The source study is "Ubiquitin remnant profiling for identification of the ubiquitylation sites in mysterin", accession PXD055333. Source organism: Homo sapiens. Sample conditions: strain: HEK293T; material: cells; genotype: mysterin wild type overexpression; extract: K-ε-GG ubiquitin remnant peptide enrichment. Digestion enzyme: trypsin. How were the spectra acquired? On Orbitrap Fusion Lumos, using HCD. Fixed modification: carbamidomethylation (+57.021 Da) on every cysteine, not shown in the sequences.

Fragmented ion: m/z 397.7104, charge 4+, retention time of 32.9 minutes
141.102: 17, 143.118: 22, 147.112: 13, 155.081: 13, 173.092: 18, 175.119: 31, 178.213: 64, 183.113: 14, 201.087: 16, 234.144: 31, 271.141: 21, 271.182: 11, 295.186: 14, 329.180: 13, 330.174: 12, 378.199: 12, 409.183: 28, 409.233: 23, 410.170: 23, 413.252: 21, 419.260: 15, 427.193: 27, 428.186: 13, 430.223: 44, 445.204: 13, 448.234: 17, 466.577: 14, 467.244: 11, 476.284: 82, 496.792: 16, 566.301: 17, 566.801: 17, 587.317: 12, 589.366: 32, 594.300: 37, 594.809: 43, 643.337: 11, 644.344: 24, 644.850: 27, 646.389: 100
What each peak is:
y1: 175.119
y7^2: 430.223
y9^2: 594.809
y10^2: 644.344
b2: 173.092
b2-H2O: 155.081
y10^2 iso1: 644.850
Best hit: ATQVSK(+114.04)GIRDNER
How sure: good
Also possible: -
PTMs: a diglycine remnant of ubiquitin on K6
Precursor error: +0.0 ppm
Intensity explained: 20%
Bond coverage: 5 of 12
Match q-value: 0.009
Neutral mass: 1586.812 Da
Stretches of unproven order: A1-T2, S5-K6, G7-E12